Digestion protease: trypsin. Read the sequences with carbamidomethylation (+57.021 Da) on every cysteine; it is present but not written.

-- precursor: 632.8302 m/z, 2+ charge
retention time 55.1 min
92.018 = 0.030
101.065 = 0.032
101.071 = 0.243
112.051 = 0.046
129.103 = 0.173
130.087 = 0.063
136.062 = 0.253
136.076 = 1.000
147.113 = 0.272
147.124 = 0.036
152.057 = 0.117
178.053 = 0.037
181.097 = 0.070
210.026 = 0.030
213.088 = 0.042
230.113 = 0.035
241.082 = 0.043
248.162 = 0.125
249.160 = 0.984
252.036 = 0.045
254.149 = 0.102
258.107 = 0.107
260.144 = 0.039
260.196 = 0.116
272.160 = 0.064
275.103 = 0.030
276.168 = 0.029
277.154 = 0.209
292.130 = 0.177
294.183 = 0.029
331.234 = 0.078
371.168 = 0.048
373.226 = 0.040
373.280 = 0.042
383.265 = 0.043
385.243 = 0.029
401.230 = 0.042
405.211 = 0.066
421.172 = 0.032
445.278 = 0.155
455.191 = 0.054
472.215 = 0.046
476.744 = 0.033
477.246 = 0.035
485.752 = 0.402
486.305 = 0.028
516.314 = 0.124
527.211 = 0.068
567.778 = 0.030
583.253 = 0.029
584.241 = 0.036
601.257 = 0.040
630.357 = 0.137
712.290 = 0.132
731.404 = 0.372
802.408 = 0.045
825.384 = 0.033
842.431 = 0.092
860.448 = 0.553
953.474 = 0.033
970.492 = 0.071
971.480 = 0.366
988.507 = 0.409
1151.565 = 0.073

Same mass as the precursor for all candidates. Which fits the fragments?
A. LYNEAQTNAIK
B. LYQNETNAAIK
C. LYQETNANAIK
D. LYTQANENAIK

LYQETNANAIK, option C. Count the b and y ions that match: 7 for A, 9 for B, 12 for C and 7 for D.

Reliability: very high, 99%
Interpreted peaks:
m/z 147.113: y_1 +K
m/z 260.196: y_2 +I
m/z 331.234: y_3 +A
m/z 445.278: y_4 +N
m/z 516.314: y_5 +A
m/z 630.357: y_6 +N
m/z 731.404: y_7 +T
m/z 860.448: y_8 +E
m/z 988.507: y_9 +Q
m/z 1151.565: y_10 +Y
m/z 277.154: b_2 +LY
m/z 405.211: b_3 +Q
m/z 129.103: y_1-18
m/z 130.087: y_1-17
m/z 842.431: y_8-18
m/z 970.492: y_9-18
m/z 971.480: y_9-17
m/z 485.752: y_9-18(2+)
m/z 567.778: y_10-17(2+)
m/z 249.160: a_2
m/z 230.113: QE-28 internal
m/z 258.107: QE internal
m/z 292.130: YQ internal
m/z 371.168: NANA internal
m/z 421.172: YQE internal
m/z 101.071: immonium Q
m/z 136.076: immonium Y